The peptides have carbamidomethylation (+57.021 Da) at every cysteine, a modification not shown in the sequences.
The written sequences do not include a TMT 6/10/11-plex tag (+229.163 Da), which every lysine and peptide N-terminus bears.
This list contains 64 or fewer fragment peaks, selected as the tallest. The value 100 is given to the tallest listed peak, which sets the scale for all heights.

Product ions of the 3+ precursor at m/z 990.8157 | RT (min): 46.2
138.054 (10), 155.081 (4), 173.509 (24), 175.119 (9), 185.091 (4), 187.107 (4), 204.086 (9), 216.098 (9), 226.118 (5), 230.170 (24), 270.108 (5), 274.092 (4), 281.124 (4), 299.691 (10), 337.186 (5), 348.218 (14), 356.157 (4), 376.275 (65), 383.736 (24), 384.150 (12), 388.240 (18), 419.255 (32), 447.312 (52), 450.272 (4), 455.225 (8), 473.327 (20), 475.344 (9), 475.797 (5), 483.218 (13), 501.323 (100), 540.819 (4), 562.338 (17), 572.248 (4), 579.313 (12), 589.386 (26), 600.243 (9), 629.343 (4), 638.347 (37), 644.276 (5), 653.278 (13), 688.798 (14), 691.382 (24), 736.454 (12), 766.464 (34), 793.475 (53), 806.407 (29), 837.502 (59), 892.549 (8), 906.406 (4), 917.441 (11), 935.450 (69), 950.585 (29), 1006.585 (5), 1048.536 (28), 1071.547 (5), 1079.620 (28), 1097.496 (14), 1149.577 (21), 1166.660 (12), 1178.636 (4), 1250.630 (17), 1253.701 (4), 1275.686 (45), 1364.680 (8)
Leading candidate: GTLPPAALESSDS[Phospho]ANTTIEDEDAK (prob. 0.75); or GTLPPAALESS[Phospho]DSANTTIEDEDAK (prob. 0.20)
Localization is not certain.
Protein match: Isoform 2 of Calcium/calmodulin-dependent protein kinase type II subunit beta (CAMK2B, Q13554-3)
Organism: Homo sapiens
Observed mass: 2969.425 Da
Matched peaks, taking the likeliest candidate:
216.10 internal NT
230.17 cleaved tag
337.19 y4-H2O++
376.28 y1+
388.24 b2+
447.31 y2+
450.27 internal PPAAL
473.33 a3+
501.32 b3+
562.34 y3+
579.31 internal PPAALE
691.38 y4+
766.46 b6+
806.41 y5+
837.50 b7+
917.44 y6-H2O+
935.45 y6+
950.59 b8+
1048.54 y7+
1079.62 b9+
1149.58 y8+
1166.66 b10+
1250.63 y9+
1253.70 b11+
1364.68 y10+

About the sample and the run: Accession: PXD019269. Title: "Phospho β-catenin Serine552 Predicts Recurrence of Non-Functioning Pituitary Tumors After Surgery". Derived from Homo sapiens. Recorded for this sample: material: pituitary tumour tissue; clinical group: non-functioning pituitary tumour; extract: TiO2 phosphopeptide enrichment; tmt channels: non-invasive/non-recurrent (126), invasive (127, 129), recurrent (130); fraction: bRPLC fraction 10. Proteolytic enzyme: trypsin. Tandem mass spectra were obtained on LTQ Orbitrap by means of HCD fragmentation.